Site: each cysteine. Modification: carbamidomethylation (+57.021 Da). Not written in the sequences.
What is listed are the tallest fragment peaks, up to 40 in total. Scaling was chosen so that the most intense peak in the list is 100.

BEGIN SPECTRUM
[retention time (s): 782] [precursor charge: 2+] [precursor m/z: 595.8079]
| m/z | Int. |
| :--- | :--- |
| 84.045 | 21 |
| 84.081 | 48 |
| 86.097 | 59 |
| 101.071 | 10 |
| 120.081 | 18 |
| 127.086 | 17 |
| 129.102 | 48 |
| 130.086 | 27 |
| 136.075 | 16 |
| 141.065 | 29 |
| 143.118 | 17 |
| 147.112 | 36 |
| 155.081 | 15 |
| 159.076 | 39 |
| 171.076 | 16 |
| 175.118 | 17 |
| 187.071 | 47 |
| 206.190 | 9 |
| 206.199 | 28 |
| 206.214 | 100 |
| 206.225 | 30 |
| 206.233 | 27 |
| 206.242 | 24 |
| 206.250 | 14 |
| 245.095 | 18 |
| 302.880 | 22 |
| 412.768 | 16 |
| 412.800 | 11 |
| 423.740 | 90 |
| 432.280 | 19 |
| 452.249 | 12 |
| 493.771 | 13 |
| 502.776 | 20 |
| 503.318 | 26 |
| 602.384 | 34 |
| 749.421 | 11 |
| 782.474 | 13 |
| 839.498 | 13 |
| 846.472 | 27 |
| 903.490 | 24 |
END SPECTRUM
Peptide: GETGPM(+15.99)VAATLK (0.99)
Mods: oxidation on M6
Elemental formula: C50H87N13O18S
Theoretical neutral mass: 1189.6013 Da
From protein: Ryanodine receptor 2 (Ryr2, E9Q401)
Species: Mus musculus
Precursor neutral mass: 1189.601 Da
Residues the ladder does not order: G1-E2, A9-L11
Fragment assignments:
* 147.11 = y1
* 432.28 = y4
* 503.32 = y5
* 602.38 = y6
* 749.42 = y7
* 846.47 = y8
* 423.74 = y8++
* 903.49 = y9
* 452.25 = y9++
* 502.78 = y10++
* 187.07 = b2
* 129.10 = y1-H2O
* 130.09 = y1-NH3
* 782.47 = y8-CH4SO
* 839.50 = y9-CH4SO
* 493.77 = y10-H2O++
* 159.08 = a2
* 127.09 = int. GP-CO
* 155.08 = int. GP
* 245.10 = int. PM(+15.99)
* 84.05 = Imm-E-H2O
* 84.08 = Imm-K-NH3
* 86.10 = Imm-L/I

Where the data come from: Source organism: Mus musculus. Sample details: treatment: anti-MCCA antibody pull-down. The proteins had been digested by trypsin. Spectra from Q Exactive, fragmentation method HCD.